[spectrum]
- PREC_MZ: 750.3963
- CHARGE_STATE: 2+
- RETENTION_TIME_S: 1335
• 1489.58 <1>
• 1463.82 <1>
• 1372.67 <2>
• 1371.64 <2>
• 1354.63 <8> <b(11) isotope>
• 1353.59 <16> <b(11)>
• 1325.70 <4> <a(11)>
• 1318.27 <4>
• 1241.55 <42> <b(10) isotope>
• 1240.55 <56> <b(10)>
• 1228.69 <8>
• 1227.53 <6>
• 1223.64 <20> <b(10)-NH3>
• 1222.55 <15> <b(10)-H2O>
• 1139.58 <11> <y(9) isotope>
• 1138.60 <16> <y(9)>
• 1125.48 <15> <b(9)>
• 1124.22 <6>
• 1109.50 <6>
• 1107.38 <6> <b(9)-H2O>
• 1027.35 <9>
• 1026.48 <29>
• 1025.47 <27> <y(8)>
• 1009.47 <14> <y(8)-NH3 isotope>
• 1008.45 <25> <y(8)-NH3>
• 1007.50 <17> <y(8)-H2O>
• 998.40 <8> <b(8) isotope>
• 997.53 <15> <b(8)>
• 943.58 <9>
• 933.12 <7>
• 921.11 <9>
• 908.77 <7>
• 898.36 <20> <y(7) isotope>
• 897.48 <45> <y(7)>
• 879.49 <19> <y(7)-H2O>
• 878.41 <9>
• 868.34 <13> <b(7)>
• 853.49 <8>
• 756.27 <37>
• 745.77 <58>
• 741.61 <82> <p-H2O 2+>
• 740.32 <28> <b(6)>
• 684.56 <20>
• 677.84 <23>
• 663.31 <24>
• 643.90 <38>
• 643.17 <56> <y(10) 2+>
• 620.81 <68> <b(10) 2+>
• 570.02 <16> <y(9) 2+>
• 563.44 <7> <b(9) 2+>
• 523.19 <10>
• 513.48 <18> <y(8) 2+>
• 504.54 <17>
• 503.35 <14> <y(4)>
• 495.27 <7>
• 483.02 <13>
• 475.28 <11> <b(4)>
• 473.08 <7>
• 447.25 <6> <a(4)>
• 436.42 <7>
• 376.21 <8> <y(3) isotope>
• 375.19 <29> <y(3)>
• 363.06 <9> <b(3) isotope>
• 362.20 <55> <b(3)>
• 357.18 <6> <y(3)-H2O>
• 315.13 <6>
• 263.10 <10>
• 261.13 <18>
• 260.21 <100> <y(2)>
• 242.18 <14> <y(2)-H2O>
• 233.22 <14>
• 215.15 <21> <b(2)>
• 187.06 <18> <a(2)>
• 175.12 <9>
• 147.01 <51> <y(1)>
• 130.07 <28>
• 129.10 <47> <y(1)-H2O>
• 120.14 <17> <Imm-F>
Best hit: VDFLQHQEKDIK
Certainty: confident
Modifications: none | Calculated monoisotopic mass: 1498.7780 Da | Precursor mass error: +0.0 ppm | Backbone bonds with an ion: 10 of 11 | Source protein: RNA-binding protein 26 (Rbm26, Q6NZN0) | Residues: 95-106 | Observed mass: 1498.778 Da

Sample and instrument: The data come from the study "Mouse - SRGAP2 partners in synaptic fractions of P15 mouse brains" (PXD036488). Source organism: Mus musculus. Sample details: strain: Swiss; material: brain synaptic membrane fraction; time: postnatal day 15; extract: co-immunoprecipitation, on-bead tryptic digest. Peptides were generated by digestion with trypsin. The fragmentation method was HCD, and the measurements were made on Orbitrap Fusion. Fragment tolerance: 0.5 m/z.